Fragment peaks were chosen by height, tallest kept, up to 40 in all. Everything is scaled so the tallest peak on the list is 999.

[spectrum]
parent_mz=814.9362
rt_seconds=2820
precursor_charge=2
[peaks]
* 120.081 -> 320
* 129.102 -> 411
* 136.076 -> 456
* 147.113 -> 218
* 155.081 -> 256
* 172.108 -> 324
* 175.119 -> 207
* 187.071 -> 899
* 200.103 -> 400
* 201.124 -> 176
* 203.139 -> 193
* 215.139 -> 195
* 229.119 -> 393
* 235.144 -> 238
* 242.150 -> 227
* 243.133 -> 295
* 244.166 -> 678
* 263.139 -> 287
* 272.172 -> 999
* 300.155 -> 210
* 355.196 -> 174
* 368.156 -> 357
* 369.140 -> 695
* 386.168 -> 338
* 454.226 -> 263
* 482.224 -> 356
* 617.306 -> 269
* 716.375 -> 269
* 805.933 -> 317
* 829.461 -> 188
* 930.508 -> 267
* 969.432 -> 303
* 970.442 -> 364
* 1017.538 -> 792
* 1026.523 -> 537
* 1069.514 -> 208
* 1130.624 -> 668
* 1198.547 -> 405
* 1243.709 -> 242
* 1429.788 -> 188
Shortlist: {"QAGEILSTIVNMQPK": "99%"}
Modifications: none
Calculated mass: 1627.8603 Da
Cleavages seen: 10 of 14
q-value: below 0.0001
Protein: Dynein heavy chain/ gamma chain/ flagellar outer arm (QR46_1242, A0A132NXF1)
Position in protein: 2366-2380
Protein's organism: Giardia duodenalis
Order not shown by the fragments: Q1-A2, G3-E4, N11-Q13
Fragment ions: y1-H2O 129.10, y1 147.11, a2 172.11, internal GE 187.07, b2 200.10, internal LS 201.12, internal TI 215.14, internal EI 243.13, y2 244.17, internal GEI 300.16, y3-NH3 355.20, b4-H2O 368.16, b4-NH3 369.14, b4 386.17, b5-NH3 482.22, y5 617.31, y6 716.38, prec-H2O++ 805.93, y7 829.46, y8 930.51, y9 1017.54, y10 1130.62, y11 1243.71

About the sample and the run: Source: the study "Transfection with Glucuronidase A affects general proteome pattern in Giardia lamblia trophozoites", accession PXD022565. Sample organism: Giardia duodenalis assemblage B. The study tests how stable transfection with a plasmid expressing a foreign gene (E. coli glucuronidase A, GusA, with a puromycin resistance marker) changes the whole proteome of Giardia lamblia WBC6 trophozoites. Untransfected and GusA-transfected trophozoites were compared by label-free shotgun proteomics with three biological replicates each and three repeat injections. Conditions of this sample: strain: WBC6; material: trophozoites; genotype: wild type (untransfected); medium: modified TYI-S-33. The peptides result from digestion with trypsin. Acquisition details: instrument Q Exactive HF, fragmentation HCD.